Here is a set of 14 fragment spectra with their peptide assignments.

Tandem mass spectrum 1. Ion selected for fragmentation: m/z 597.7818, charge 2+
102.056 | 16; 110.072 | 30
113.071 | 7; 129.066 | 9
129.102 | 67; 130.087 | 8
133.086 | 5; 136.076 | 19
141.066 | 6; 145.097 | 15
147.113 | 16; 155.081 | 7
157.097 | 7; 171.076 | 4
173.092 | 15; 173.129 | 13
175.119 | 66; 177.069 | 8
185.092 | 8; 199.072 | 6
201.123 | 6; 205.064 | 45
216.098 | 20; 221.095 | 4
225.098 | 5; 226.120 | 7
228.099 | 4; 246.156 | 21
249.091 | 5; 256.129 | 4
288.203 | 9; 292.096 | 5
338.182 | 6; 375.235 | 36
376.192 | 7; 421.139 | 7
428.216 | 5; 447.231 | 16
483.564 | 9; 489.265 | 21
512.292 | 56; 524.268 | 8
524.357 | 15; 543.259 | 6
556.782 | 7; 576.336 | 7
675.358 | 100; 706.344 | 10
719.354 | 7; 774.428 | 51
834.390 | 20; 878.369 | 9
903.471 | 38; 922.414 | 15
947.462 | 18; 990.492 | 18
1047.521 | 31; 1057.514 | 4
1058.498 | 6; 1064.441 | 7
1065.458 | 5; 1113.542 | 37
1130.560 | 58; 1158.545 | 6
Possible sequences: {"M[Oxidation]GSEVYHSLR": "99%"}
Modified residues: oxidation on M1
Precursor error: -0.7 ppm
Cleavages seen: 9 of 9
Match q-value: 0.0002
Source protein: phosphopyruvate hydratase (Tb10.70.4740, Q38BV6)
Species: Trypanosoma brucei
Observed mass: 1193.549 Da
Stretches of unproven order: none
Ions assigned:
| m/z | ion |
|---|---|
| 175.119 | y1+ |
| 288.203 | y2+ |
| 375.235 | y3+ |
| 512.292 | y4+ |
| 675.358 | y5+ |
| 338.182 | y5++ |
| 774.428 | y6+ |
| 903.471 | y7+ |
| 990.492 | y8+ |
| 1047.521 | y9+ |
| 524.268 | y9++ |
| 205.064 | b2+ |
| 292.096 | b3+ |
| 421.139 | b4+ |
| 141.066 | b2-CH4SO+ |
| 228.099 | b3-CH4SO+ |
| 177.069 | a2+ |
| 173.129 | internal SL-CO |
| 201.123 | internal SL |
| 225.098 | internal HS |
| 102.056 | imm. E |
| 110.072 | imm. H |
| 136.076 | imm. Y |

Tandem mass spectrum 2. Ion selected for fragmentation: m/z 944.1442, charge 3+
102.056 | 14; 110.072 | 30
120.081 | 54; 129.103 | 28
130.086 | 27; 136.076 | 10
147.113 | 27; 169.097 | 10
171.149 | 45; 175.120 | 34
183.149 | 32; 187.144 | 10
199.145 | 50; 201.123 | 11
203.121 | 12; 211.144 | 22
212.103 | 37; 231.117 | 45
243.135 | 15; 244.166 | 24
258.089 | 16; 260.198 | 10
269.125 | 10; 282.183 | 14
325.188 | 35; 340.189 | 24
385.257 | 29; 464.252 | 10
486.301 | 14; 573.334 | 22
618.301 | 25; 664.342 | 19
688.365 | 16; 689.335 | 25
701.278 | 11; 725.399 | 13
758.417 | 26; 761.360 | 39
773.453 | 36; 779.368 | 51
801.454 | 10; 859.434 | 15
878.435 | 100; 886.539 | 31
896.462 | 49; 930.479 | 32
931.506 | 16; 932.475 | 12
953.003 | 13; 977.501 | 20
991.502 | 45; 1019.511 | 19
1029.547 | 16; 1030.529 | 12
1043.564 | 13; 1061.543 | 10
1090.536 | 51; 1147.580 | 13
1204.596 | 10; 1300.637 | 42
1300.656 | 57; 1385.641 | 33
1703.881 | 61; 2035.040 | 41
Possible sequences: {"MVVPLGC[Carbamidomethyl]VYAPIETPC[Carbamidomethyl]IELSSEPLR": "90%"}
Modified residues: carbamidomethylation on C7 and carbamidomethylation on C16
Precursor error: -0.3 ppm
Cleavages seen: 10 of 24
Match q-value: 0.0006
Source protein: Protein transport protein SEC23 (Tb10.6k15.2840, Q38AJ0)
Species: Trypanosoma brucei
Observed mass: 2829.411 Da
Stretches of unproven order: M1-V2, V3-Y9, P11-I12, E13-C16, S20-E22, P23-L24
Ions assigned:
| m/z | ion |
|---|---|
| 175.120 | y1+ |
| 385.257 | y3+ |
| 688.365 | y6+ |
| 801.454 | y7+ |
| 930.479 | y8+ |
| 1043.564 | y9+ |
| 231.117 | b2+ |
| 1019.511 | b9+ |
| 1090.536 | b10+ |
| 1300.656 | b12+ |
| 203.121 | a2+ |
| 102.056 | imm. E |
| 136.076 | imm. Y |

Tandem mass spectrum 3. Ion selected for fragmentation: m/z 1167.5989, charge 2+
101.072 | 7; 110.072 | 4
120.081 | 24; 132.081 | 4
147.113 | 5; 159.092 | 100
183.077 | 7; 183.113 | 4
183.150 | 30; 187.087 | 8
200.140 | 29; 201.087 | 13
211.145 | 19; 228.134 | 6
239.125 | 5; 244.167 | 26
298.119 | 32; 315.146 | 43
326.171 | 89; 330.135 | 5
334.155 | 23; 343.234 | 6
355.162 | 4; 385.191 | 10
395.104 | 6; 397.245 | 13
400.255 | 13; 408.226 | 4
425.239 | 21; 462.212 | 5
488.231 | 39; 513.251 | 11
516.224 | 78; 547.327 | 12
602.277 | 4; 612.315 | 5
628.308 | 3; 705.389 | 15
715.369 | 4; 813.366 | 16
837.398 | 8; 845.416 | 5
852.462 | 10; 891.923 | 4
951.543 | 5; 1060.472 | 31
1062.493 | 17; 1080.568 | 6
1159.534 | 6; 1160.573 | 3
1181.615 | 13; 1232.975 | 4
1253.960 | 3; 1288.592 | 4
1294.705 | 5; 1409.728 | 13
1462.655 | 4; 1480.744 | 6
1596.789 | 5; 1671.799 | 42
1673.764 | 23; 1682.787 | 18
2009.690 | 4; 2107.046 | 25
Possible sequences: {"NIPLDVSDADLTEVFSAFGPVK": "99%"}
Modified residues: none
Precursor error: +1.8 ppm
Cleavages seen: 12 of 21
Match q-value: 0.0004
Source protein: RNA-binding protein, putative (Tb03.28C22.400, Q57WD0)
Species: Trypanosoma brucei
Observed mass: 2333.183 Da
Stretches of unproven order: N1-I2, P3-A9, S16-A17, P20-V21
Ions assigned:
| m/z | ion |
|---|---|
| 147.113 | y1+ |
| 343.234 | y3+ |
| 400.255 | y4+ |
| 547.327 | y5+ |
| 705.389 | y7+ |
| 852.462 | y8+ |
| 951.543 | y9+ |
| 1080.568 | y10+ |
| 1181.615 | y11+ |
| 1294.705 | y12+ |
| 1409.728 | y13+ |
| 2107.046 | y20+ |
| 228.134 | b2+ |
| 837.398 | b8-NH3+ |
| 200.140 | a2+ |
| 120.081 | imm. F |

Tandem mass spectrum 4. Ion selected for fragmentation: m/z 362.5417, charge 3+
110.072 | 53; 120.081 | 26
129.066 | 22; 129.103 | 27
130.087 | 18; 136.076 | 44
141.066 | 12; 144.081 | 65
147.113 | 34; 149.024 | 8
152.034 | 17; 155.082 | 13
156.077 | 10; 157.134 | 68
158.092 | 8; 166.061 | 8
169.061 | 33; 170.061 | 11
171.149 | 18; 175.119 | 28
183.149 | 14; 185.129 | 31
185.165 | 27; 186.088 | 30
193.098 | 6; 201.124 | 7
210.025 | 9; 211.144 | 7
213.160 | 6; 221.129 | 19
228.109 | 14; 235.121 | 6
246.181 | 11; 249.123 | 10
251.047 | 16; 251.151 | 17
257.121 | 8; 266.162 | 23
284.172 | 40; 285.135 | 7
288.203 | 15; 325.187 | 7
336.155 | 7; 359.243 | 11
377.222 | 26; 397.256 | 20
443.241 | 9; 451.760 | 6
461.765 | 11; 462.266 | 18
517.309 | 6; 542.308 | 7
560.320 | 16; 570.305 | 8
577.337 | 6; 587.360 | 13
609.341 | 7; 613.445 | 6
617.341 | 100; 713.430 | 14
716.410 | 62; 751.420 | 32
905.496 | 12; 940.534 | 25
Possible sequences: {"GQALVGYLHK": "99%"}
Modified residues: none
Precursor error: +0.3 ppm
Cleavages seen: 7 of 9
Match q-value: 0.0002
Source protein: Coatomer subunit alpha (Tb04.5D20.570, Q57UT0)
Species: Trypanosoma brucei
Observed mass: 1084.603 Da
Stretches of unproven order: G1-Q2, A3-L4
Ions assigned:
| m/z | ion |
|---|---|
| 147.113 | y1+ |
| 284.172 | y2+ |
| 397.256 | y3+ |
| 560.320 | y4+ |
| 617.341 | y5+ |
| 716.410 | y6+ |
| 186.088 | b2+ |
| 129.103 | y1-H2O+ |
| 130.087 | y1-NH3+ |
| 266.162 | y2-H2O+ |
| 542.308 | y4-H2O+ |
| 169.061 | b2-NH3+ |
| 158.092 | a2+ |
| 110.072 | imm. H |
| 136.076 | imm. Y |

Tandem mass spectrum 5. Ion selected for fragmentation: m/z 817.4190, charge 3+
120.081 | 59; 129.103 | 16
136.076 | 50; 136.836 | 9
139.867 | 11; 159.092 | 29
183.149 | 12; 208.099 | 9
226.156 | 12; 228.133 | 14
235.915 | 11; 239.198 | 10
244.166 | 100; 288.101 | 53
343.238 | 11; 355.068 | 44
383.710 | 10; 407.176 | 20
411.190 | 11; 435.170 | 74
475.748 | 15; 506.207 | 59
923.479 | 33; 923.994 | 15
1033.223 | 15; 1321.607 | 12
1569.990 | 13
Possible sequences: {"[Acetyl]-MNFAVPPEYLASYVNAQAVVPK": "90%"}
Modified residues: acetylation on the N-terminus
Precursor error: +0.0 ppm
Cleavages seen: 5 of 21
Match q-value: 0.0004
Source protein: Protein transport protein Sec24A, putative (Tb03.5L5.630, Q580T3)
Species: Trypanosoma brucei
Observed mass: 2449.235 Da
Stretches of unproven order: M1-N2, V5-V19, P21-K22
Ions assigned:
| m/z | ion |
|---|---|
| 244.166 | y2+ |
| 343.238 | y3+ |
| 288.101 | b2+ |
| 435.170 | b3+ |
| 506.207 | b4+ |
| 129.103 | y1-H2O+ |
| 226.156 | y2-H2O+ |
| 407.176 | a3+ |
| 120.081 | imm. F |
| 136.076 | imm. Y |

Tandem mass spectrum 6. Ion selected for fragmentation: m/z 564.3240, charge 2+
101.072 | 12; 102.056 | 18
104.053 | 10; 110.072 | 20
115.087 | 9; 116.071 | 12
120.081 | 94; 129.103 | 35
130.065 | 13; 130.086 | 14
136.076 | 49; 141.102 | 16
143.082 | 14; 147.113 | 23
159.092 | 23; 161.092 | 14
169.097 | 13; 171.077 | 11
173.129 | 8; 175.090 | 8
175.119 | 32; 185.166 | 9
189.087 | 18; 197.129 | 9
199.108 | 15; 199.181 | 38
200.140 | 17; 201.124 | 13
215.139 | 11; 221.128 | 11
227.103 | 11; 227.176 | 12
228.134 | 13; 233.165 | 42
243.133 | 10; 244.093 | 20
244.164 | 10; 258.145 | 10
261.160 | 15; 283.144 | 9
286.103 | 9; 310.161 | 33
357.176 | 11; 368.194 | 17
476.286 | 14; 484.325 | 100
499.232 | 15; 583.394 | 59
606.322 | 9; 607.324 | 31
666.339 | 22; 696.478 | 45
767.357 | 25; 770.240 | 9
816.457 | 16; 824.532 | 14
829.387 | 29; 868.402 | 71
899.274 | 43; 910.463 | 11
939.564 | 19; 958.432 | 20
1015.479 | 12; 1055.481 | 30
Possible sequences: {"STDQLVPVLR": "99%"}
Modified residues: none
Precursor error: -1.0 ppm
Cleavages seen: 6 of 9
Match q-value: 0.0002
Source protein: Leucine-rich repeat-containing protein 51 (Tb08.29O9.270, Q580G7)
Species: Trypanosoma brucei
Observed mass: 1126.633 Da
Stretches of unproven order: S1-T2, P7-L9
Ions assigned:
| m/z | ion |
|---|---|
| 175.119 | y1+ |
| 484.325 | y4+ |
| 583.394 | y5+ |
| 696.478 | y6+ |
| 824.532 | y7+ |
| 939.564 | y8+ |
| 189.087 | b2+ |
| 171.077 | b2-H2O+ |
| 286.103 | b3-H2O+ |
| 161.092 | a2+ |
| 357.176 | internal DQL |
| 101.072 | imm. Q |

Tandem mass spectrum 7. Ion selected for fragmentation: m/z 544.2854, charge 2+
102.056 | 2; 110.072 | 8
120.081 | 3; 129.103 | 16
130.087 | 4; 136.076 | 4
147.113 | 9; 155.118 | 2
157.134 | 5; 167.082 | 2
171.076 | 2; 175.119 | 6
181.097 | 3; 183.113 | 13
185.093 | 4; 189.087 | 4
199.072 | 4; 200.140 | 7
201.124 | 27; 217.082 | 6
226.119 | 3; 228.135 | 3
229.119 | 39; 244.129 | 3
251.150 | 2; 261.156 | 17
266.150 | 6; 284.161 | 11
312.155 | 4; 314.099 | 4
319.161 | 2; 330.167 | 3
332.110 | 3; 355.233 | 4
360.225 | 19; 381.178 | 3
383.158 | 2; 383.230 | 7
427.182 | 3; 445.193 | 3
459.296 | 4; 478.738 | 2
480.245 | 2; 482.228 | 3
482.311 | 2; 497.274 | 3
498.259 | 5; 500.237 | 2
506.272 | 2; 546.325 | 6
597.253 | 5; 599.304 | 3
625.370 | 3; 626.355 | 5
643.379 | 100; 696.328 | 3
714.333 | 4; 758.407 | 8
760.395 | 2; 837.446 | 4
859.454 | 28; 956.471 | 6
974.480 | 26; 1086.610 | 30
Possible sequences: {"IDTDPSVVNK": "99%"}
Modified residues: none
Precursor error: +0.5 ppm
Cleavages seen: 9 of 9
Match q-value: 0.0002
Source protein: Small GTPase (Tb11.01.6670, Q381T2)
Species: Trypanosoma brucei
Observed mass: 1086.556 Da
Stretches of unproven order: none
Ions assigned:
| m/z | ion |
|---|---|
| 147.113 | y1+ |
| 261.156 | y2+ |
| 360.225 | y3+ |
| 459.296 | y4+ |
| 546.325 | y5+ |
| 643.379 | y6+ |
| 758.407 | y7+ |
| 859.454 | y8+ |
| 974.480 | y9+ |
| 229.119 | b2+ |
| 330.167 | b3+ |
| 445.193 | b4+ |
| 129.103 | y1-H2O+ |
| 130.087 | y1-NH3+ |
| 244.129 | y2-NH3+ |
| 625.370 | y6-H2O+ |
| 626.355 | y6-NH3+ |
| 956.471 | y9-H2O+ |
| 478.738 | y9-H2O++ |
| 312.155 | b3-H2O+ |
| 427.182 | b4-H2O+ |
| 201.124 | a2+ |
| 167.082 | internal PS-H2O |
| 185.093 | internal PS |
| 189.087 | internal DT-CO |
| 199.072 | internal DT-H2O |
| 217.082 | internal DT |
| 266.150 | internal PSV-H2O |
| 284.161 | internal PSV |
| 314.099 | internal DTD-H2O |
| 332.110 | internal DTD |
| 383.230 | internal PSVV |
| 497.274 | internal PSVVN |

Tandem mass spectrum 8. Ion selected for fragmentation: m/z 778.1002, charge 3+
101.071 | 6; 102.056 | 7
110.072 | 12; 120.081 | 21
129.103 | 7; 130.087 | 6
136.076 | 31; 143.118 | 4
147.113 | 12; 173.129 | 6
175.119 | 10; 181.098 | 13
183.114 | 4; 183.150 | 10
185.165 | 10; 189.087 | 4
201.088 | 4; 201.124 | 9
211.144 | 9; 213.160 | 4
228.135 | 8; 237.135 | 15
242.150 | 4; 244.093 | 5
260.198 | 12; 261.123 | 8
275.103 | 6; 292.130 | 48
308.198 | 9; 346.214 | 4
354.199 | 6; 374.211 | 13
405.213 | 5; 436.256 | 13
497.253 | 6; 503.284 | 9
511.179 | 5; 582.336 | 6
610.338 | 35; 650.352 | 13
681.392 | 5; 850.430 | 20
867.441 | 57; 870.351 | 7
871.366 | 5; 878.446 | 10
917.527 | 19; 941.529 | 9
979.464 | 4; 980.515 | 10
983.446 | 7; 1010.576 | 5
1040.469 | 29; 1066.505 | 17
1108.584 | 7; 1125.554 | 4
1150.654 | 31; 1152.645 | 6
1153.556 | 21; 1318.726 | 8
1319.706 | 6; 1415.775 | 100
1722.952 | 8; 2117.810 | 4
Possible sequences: {"VHPYIPPLPPLQLPYLSTMR": "99%"}
Modified residues: none
Precursor error: -1.1 ppm
Cleavages seen: 9 of 19
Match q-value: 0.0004
Source protein: EF-hand domain-containing protein (Tb09.160.3930, Q38F14)
Species: Trypanosoma brucei
Observed mass: 2331.279 Da
Stretches of unproven order: V1-H2, P3-Y4, P7-L8, P10-L11, Q12-L13, P14-M19
Ions assigned:
| m/z | ion |
|---|---|
| 175.119 | y1+ |
| 867.441 | y7+ |
| 1108.584 | y9+ |
| 1318.726 | y11+ |
| 1415.775 | y12+ |
| 1722.952 | y15+ |
| 237.135 | b2+ |
| 497.253 | b4+ |
| 610.338 | b5+ |
| 354.199 | b6++ |
| 917.527 | b8+ |
| 173.129 | internal LS-CO |
| 183.114 | internal LS-H2O |
| 183.150 | internal IP-CO |
| 189.087 | internal ST |
| 201.124 | internal LS |
| 211.144 | internal IP |
| 242.150 | internal LQ |
| 261.123 | internal PY |
| 308.198 | internal IPP |
| 374.211 | internal PYI |
| 436.256 | internal PPLQ |
| 101.071 | imm. Q |
| 110.072 | imm. H |
| 136.076 | imm. Y |

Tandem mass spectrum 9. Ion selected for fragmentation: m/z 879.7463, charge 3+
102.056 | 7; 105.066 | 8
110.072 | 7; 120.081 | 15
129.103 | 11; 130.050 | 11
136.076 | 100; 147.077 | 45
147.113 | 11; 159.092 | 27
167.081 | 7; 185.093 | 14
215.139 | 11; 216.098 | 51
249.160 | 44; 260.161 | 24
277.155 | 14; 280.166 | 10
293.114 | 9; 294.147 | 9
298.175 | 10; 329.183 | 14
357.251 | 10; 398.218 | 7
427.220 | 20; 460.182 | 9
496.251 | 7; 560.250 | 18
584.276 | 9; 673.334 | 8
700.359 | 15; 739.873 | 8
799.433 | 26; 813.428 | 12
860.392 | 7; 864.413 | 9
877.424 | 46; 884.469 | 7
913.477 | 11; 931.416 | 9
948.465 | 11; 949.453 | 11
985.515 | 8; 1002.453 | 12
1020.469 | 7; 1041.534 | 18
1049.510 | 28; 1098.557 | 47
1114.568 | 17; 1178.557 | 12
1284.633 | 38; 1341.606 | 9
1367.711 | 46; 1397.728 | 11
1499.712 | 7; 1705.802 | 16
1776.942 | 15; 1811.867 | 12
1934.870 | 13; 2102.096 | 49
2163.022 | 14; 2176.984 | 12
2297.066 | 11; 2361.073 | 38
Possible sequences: {"IYPSLESQGYSAYETAGFLHEM[Oxidation]K": "99%"}
Modified residues: oxidation on M22
Precursor error: +2.5 ppm
Cleavages seen: 13 of 22
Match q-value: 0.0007
Source protein: Ubiquitin-like 1-activating enzyme E1A (Tb09.211.3610, Q38DE8)
Species: Trypanosoma brucei
Observed mass: 2636.217 Da
Stretches of unproven order: I1-Y2, P3-S4, L5-E6, S7-Q8, G9-A12, G17-F18, H20-E21
Ions assigned:
| m/z | ion |
|---|---|
| 147.113 | y1+ |
| 294.147 | y2+ |
| 560.250 | y4+ |
| 673.334 | y5+ |
| 877.424 | y7+ |
| 948.465 | y8+ |
| 1049.510 | y9+ |
| 1178.557 | y10+ |
| 1341.606 | y11+ |
| 860.392 | y15++ |
| 1934.870 | y17+ |
| 2176.984 | y19+ |
| 2361.073 | y21+ |
| 277.155 | b2+ |
| 129.103 | y1-H2O+ |
| 496.251 | y4-CH4SO+ |
| 813.428 | y7-CH4SO+ |
| 884.469 | y8-CH4SO+ |
| 985.515 | y9-CH4SO+ |
| 2297.066 | y21-CH4SO+ |
| 249.160 | a2+ |
| 280.166 | internal PSL-H2O |
| 298.175 | internal PSL |
| 398.218 | internal FLH |
| 427.220 | internal PSLE |
| 102.056 | imm. E |
| 110.072 | imm. H |
| 120.081 | imm. F |
| 136.076 | imm. Y |

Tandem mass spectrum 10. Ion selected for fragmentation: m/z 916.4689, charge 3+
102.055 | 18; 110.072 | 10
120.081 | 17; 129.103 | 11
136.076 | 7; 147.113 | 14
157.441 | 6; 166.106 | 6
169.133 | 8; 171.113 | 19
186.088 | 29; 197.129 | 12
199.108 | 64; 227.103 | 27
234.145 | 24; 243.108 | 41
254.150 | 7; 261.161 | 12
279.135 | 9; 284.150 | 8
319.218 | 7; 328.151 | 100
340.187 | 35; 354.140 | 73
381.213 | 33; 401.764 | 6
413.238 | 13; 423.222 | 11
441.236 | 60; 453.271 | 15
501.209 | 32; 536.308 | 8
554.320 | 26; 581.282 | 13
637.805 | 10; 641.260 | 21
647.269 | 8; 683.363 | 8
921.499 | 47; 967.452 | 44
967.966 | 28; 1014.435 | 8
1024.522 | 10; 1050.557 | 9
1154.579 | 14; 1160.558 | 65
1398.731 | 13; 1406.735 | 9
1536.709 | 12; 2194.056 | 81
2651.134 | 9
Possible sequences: {"TPEIIFLGPDEHTAGTFPSVGSLFSK": "90%"}
Modified residues: none
Precursor error: -0.2 ppm
Cleavages seen: 9 of 25
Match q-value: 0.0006
Source protein: NAD-specific glutamate dehydrogenase (Tb09.160.4310, Q38EX6)
Species: Trypanosoma brucei
Observed mass: 2746.385 Da
Stretches of unproven order: T1-P2, F6-H12, T13-F17, P18-L23
Ions assigned:
| m/z | ion |
|---|---|
| 147.113 | y1+ |
| 234.145 | y2+ |
| 381.213 | y3+ |
| 921.499 | y9+ |
| 1398.731 | y14+ |
| 199.108 | b2+ |
| 328.151 | b3+ |
| 441.236 | b4+ |
| 554.320 | b5+ |
| 129.103 | y1-H2O+ |
| 1050.557 | y10-H2O+ |
| 423.222 | b4-H2O+ |
| 536.308 | b5-H2O+ |
| 171.113 | a2+ |
| 413.238 | a4+ |
| 227.103 | internal PE |
| 261.161 | internal IF |
| 340.187 | internal PEI |
| 453.271 | internal PEII |
| 102.055 | imm. E |
| 110.072 | imm. H |
| 120.081 | imm. F |

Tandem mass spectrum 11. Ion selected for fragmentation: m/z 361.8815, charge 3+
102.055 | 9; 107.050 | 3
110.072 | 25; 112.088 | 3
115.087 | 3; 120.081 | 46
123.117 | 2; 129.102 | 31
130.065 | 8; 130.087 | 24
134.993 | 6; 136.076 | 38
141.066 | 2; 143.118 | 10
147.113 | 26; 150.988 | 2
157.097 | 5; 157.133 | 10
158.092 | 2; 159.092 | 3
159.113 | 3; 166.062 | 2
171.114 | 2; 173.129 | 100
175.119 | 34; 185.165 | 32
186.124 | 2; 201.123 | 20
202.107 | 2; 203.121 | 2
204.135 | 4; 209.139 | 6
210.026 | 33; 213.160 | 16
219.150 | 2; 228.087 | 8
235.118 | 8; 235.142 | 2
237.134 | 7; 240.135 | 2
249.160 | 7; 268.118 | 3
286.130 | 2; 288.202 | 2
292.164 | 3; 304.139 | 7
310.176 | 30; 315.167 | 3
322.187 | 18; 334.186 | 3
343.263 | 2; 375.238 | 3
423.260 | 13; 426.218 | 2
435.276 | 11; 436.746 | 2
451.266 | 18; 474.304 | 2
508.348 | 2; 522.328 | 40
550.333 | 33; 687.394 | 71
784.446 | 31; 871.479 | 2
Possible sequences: {"LVSPHVYLR": "99%"}
Modified residues: none
Precursor error: -0.9 ppm
Cleavages seen: 7 of 8
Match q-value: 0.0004
Source protein: Uncharacterized protein (Tb08.26N11.110, Q582A8)
Species: Trypanosoma brucei
Observed mass: 1082.623 Da
Stretches of unproven order: L1-V2
Ions assigned:
| m/z | ion |
|---|---|
| 175.119 | y1+ |
| 288.202 | y2+ |
| 451.266 | y3+ |
| 550.333 | y4+ |
| 687.394 | y5+ |
| 784.446 | y6+ |
| 871.479 | y7+ |
| 213.160 | b2+ |
| 158.092 | y1-NH3+ |
| 185.165 | a2+ |
| 334.186 | internal PHV |
| 110.072 | imm. H |
| 112.088 | imm. R-NH3 |
| 136.076 | imm. Y |

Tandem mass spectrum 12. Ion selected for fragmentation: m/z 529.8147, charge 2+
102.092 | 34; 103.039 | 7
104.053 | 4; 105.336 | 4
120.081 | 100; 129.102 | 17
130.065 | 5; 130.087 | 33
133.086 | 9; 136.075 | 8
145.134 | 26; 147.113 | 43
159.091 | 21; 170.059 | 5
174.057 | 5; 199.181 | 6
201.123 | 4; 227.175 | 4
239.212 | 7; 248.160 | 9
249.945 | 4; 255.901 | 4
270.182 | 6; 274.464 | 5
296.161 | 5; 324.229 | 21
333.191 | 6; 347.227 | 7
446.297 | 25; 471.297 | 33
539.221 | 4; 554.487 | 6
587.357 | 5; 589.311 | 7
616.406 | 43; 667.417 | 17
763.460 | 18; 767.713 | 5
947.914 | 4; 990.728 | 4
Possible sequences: {"[Gln->pyro-Glu]-QALFGIVVTK": "99%"}
Modified residues: cyclisation to pyroglutamate on the N-terminus
Precursor error: -2.2 ppm
Cleavages seen: 6 of 9
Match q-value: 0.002
Source protein: 1-alkyl-2-acetylglycerophosphocholine esterase (Tb09.211.3650, Q38DE4)
Species: Trypanosoma brucei
Observed mass: 1057.615 Da
Stretches of unproven order: Q1-L3, G5-I6
Ions assigned:
| m/z | ion |
|---|---|
| 147.113 | y1+ |
| 248.160 | y2+ |
| 347.227 | y3+ |
| 446.297 | y4+ |
| 616.406 | y6+ |
| 763.460 | y7+ |
| 296.161 | b3+ |
| 129.102 | y1-H2O+ |
| 130.087 | y1-NH3+ |
| 201.123 | internal VT |
| 270.182 | internal GIV |
| 120.081 | imm. F |

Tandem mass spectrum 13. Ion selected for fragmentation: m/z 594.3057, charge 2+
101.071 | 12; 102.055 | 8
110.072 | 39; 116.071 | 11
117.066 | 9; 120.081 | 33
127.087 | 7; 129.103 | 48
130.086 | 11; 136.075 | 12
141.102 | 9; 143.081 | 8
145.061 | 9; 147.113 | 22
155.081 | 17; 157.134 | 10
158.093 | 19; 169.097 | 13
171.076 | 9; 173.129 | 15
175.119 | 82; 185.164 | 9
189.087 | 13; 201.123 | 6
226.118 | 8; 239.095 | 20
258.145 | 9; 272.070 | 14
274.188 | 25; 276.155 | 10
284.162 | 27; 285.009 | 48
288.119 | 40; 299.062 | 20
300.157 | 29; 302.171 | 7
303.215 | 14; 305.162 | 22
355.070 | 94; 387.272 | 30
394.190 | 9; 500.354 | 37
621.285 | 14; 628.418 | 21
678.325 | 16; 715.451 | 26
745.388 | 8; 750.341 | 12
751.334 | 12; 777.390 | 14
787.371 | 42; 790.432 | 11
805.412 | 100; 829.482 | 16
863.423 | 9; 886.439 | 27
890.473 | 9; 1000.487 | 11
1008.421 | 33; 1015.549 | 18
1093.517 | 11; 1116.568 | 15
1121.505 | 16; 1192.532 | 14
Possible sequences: {"APELVMEDKR": "90%"}
Modified residues: none
Precursor error: -4.0 ppm
Cleavages seen: 7 of 9
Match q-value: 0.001
Source protein: Protein kinase, putative (Tb10.389.1730, Q389D8)
Species: Trypanosoma brucei
Observed mass: 1186.597 Da
Stretches of unproven order: M6-D8
Ions assigned:
| m/z | ion |
|---|---|
| 175.119 | y1+ |
| 303.215 | y2+ |
| 678.325 | y5+ |
| 777.390 | y6+ |
| 890.473 | y7+ |
| 1116.568 | y9+ |
| 169.097 | b2+ |
| 158.093 | y1-NH3+ |
| 141.102 | a2+ |
| 102.055 | imm. E |

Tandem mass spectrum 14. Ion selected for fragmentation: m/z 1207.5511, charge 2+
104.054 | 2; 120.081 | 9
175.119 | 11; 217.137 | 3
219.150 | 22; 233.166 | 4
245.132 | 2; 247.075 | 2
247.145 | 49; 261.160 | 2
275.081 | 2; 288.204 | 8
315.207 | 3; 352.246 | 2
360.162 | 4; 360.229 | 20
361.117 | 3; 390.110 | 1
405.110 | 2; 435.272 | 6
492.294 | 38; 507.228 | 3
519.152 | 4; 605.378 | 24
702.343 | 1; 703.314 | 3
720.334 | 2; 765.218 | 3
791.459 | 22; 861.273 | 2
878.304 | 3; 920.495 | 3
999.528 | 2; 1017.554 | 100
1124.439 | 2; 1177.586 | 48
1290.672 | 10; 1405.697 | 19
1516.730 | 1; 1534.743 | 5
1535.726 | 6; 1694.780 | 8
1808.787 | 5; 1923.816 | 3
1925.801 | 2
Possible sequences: {"VFIMDNC[Carbamidomethyl]EDLC[Carbamidomethyl]PEWLGFLR": "99%"}
Modified residues: carbamidomethylation on C7 and carbamidomethylation on C11
Precursor error: -1.2 ppm
Cleavages seen: 15 of 18
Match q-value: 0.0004
Source protein: Heat shock protein 83 (HSP83, P12861)
Species: Trypanosoma brucei
Observed mass: 2413.088 Da
Stretches of unproven order: V1-F2, M4-N6
Ions assigned:
| m/z | ion |
|---|---|
| 175.119 | y1+ |
| 288.204 | y2+ |
| 435.272 | y3+ |
| 492.294 | y4+ |
| 605.378 | y5+ |
| 791.459 | y6+ |
| 920.495 | y7+ |
| 1017.554 | y8+ |
| 1177.586 | y9+ |
| 1290.672 | y10+ |
| 1405.697 | y11+ |
| 1534.743 | y12+ |
| 1694.780 | y13+ |
| 247.145 | b2+ |
| 360.229 | b3+ |
| 720.334 | b6+ |
| 1124.439 | b9+ |
| 1516.730 | y12-H2O+ |
| 703.314 | b6-NH3+ |
| 219.150 | a2+ |
| 217.137 | internal IM-CO |
| 233.166 | internal FI-CO |
| 245.132 | internal IM |
| 247.075 | internal MD |
| 261.160 | internal FI |
| 275.081 | internal NC[Carbamidomethyl] |
| 360.162 | internal IMD |
| 361.117 | internal MDN |
| 390.110 | internal DNC[Carbamidomethyl] |
| 405.110 | internal C[Carbamidomethyl]ED |
| 507.228 | internal FIMD |
| 519.152 | internal DNC[Carbamidomethyl]E |
| 104.054 | imm. M |
| 120.081 | imm. F |

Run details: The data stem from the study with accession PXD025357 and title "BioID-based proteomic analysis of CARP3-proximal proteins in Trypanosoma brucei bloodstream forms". Sampled organism(s): Trypanosoma brucei. The protein sample was treated with trypsin for digestion. Recorded on Q Exactive. Peaks come from MaxQuant's processed lists, in which most multiply charged fragments are given as 1+.